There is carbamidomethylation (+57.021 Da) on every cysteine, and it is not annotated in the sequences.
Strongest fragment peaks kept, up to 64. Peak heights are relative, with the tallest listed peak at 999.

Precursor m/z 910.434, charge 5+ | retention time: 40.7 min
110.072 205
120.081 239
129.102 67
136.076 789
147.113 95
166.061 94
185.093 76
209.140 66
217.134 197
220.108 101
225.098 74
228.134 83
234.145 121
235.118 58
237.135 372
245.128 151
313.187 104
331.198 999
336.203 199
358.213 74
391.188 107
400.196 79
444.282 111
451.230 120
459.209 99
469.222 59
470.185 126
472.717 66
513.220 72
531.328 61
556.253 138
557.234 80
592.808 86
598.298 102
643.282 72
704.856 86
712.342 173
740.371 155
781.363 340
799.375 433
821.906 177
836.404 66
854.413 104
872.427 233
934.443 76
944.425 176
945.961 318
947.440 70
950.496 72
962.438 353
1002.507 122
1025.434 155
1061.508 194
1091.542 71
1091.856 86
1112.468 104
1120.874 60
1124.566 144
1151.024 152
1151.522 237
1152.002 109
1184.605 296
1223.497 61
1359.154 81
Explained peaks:
y1 +K 147.113
y2 +S 234.145
y3 +P 331.198
y4 +L 444.282
y8 950.496
y10 +PH 1184.605
y10++ 592.808
y12++ +SH 704.856
y13++ +A 740.371
y14++ +Y 821.906
y15++ +T 872.427
y16++ +F 945.961
y17++ +L 1002.507
y19++ +PF 1124.566
y23++ 1359.154
b2 +VH 237.135
b3 +V 336.203
b4 +D 451.230
b5 +F 598.298
b6 +N 712.342
b7 +S 799.375
b8 +Y 962.438
b9 +V 1061.508
b20++ 1151.024
y1-H2O 129.102
y3-H2O 313.187
b7-H2O 781.363
b7-H2O++ 391.188
b8-H2O 944.425
b8-H2O++ 472.717
a2 209.140
a8 934.443
internal SP 185.093
internal PF-CO 217.134
internal HS 225.098
internal VQ 228.134
internal HP 235.118
internal PF 245.128
internal PFL 358.213
internal SHPH 459.209
internal PAYH 469.222
internal PQED 470.185
internal PAYHS 556.253
immonium H 110.072
immonium F 120.081
immonium Y 136.076
b20++ isotope 1151.522
Top hit: VHVDFNSYVQSPAYHSPQEDPFLFTYASHPHQQYSLPSK (high, 99%)
Calculated mass: 4547.1247 Da
Cleavages seen: 22 of 38
Observed mass: 4547.134 Da

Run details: The sample: run type: standard. The method of fragmentation was HCD. The sample consists of synthetic peptides.